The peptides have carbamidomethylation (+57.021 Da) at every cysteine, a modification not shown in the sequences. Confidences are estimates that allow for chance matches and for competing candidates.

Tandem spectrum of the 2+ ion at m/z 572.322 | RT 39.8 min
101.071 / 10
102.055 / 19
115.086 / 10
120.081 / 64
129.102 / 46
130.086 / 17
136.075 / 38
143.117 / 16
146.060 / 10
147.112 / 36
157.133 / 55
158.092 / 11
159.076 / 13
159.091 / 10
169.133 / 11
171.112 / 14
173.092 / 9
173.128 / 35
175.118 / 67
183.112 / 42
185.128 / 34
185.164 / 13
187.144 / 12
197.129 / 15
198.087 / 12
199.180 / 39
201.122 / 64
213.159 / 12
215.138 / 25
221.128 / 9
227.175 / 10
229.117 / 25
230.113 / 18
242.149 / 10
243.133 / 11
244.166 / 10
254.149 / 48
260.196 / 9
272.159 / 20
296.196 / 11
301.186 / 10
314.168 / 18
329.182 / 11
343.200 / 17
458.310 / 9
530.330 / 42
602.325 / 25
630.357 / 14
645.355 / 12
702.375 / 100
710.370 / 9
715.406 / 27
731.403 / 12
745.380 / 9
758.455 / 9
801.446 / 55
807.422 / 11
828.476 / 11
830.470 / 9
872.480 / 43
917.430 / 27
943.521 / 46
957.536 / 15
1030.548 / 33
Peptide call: LSAAVGDLIER
Estimated probability: 99%
Formula: C49H86N14O17
Intensity explained: 57%
Observed mass: 1142.629 Da
Residues whose order the peaks leave open: L8-E10
Peak labels: 175.12 (y1) | 530.33 (y4) | 645.36 (y5) | 702.38 (y6) | 801.45 (y7) | 872.48 (y8) | 943.52 (y9) | 1030.55 (y10) | 201.12 (b2) | 272.16 (b3) | 343.20 (b4) | 158.09 (y1-NH3) | 183.11 (b2-H2O) | 254.15 (b3-H2O) | 173.13 (a2) | 244.17 (a3) | 143.12 (int. AV-CO) | 159.08 (int. SA) | 171.11 (int. AV) | 199.18 (int. LI-CO) | 215.14 (int. IE-CO) | 227.18 (int. LI) | 229.12 (int. DL) | 230.11 (int. SAA) | 242.15 (int. AAV) | 243.13 (int. IE) | 329.18 (int. SAAV) | 102.06 (imm E)

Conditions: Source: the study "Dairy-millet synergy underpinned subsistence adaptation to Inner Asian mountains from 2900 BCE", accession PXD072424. The sample: organism: Homo sapiens; material: dental calculus; extract: EDTA demineralization, FASP tryptic digest. Proteins were proteolysed with trypsin. Recorded on Q Exactive HF.